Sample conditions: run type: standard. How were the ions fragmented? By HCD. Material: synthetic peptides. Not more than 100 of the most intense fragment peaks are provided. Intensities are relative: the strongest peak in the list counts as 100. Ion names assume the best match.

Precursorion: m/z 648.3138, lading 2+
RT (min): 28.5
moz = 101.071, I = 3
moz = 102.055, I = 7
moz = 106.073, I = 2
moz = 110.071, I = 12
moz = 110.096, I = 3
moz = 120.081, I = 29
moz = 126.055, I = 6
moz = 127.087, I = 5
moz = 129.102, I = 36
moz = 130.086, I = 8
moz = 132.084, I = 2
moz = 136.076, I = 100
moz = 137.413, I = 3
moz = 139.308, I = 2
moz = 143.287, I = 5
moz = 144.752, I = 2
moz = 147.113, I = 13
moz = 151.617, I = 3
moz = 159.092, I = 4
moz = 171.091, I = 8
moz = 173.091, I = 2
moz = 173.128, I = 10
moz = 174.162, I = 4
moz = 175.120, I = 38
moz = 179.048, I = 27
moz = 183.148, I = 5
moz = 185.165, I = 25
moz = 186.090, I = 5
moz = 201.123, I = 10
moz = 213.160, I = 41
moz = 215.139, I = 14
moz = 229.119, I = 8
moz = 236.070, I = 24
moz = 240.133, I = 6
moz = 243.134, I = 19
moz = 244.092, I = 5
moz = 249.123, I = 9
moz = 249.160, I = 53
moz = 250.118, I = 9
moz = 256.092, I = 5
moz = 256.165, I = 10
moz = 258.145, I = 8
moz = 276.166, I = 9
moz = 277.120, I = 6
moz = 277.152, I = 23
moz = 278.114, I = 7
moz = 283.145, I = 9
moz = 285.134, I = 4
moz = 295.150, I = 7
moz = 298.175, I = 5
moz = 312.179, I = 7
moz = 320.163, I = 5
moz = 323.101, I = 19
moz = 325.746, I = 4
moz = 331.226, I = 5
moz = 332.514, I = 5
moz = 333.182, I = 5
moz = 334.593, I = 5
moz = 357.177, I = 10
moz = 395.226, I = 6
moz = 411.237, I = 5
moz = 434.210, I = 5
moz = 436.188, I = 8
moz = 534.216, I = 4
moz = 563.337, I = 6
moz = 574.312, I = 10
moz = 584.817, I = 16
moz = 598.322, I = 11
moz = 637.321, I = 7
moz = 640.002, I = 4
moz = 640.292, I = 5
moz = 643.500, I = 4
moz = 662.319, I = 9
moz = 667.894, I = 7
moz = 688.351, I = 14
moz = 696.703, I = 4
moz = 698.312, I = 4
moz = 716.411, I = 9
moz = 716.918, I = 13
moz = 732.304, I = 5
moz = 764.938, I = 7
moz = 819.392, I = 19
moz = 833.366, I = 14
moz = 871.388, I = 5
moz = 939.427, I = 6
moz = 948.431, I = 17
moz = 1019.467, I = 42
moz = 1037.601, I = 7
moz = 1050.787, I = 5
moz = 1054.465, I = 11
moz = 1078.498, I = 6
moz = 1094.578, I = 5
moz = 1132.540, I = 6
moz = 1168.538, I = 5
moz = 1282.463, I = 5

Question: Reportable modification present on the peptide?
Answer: None to report.

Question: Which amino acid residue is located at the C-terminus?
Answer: Arginine, R.

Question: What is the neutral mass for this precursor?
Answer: The m/z less the proton mass (1.00728), all multiplied by 2, is 1294.613 Da.

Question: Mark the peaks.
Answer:
imm. E 102.06
imm. H 110.07
imm. Y 136.08
y1 175.12
a2 249.16
b2 277.15
y2-NH3 295.15
y2 312.18
y4 574.31
y5 688.35
y6 819.39
y7 948.43
y8 1019.47
y9 1132.54

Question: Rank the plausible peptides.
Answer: YLAEMNYVHR 99%

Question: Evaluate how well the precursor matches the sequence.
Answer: theoretical_mz=648.3137; error=+0.2 ppm.

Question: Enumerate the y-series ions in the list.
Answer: y1, y2, y4, y5, y6, y7, y8 and y9.

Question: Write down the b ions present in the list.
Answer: b2.